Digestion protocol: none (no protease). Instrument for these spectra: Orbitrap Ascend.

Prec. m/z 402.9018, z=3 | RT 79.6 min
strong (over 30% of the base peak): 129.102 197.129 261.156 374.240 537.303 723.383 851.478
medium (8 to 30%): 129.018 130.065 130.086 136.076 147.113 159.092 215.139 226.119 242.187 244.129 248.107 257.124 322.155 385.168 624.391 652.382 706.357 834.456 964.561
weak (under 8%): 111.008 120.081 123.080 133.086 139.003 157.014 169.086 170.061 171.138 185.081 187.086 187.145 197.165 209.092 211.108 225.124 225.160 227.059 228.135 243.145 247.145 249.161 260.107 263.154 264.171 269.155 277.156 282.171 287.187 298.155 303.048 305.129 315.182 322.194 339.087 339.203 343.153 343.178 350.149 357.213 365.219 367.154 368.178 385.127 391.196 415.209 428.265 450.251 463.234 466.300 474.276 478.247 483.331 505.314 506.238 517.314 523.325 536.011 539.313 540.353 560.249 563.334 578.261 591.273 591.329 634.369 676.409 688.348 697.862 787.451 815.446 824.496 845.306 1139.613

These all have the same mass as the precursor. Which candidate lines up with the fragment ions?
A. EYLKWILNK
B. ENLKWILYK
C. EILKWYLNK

C (EILKWYLNK). The b and y ion matches total 3 for A, 1 for B and 8 for C.

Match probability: 99%
Assignments: y1 (147.113); y2 (261.156); y3 (374.240); y4 (537.303); y4^2+ (269.155); y5 (723.383); y6 (851.478); y7 (964.561); y7^3+ (322.194); y1-H2O (129.102); y1-NH3 (130.086); y2-H2O (243.145); y2-NH3 (244.129); y3-NH3 (357.213); y5-NH3 (706.357); y6-NH3 (834.456); y7-NH3^2+ (474.276); b2-H2O (225.124); b4-H2O (466.300); b5-H2O (652.382); b6-H2O (815.446); a2 (215.139); internal-LN (228.135); internal-LK (242.187); internal-YL-CO (249.161); internal-YL (277.156); internal-KW-CO (287.187); internal-KW (315.182); internal-WY-CO (322.155); internal-WY (350.149); internal-YLN (391.196); internal-LKW (428.265); internal-WYL (463.234); internal-KWY (478.247); internal-LKWY (591.329); immonium Y (136.076); immonium W (159.092)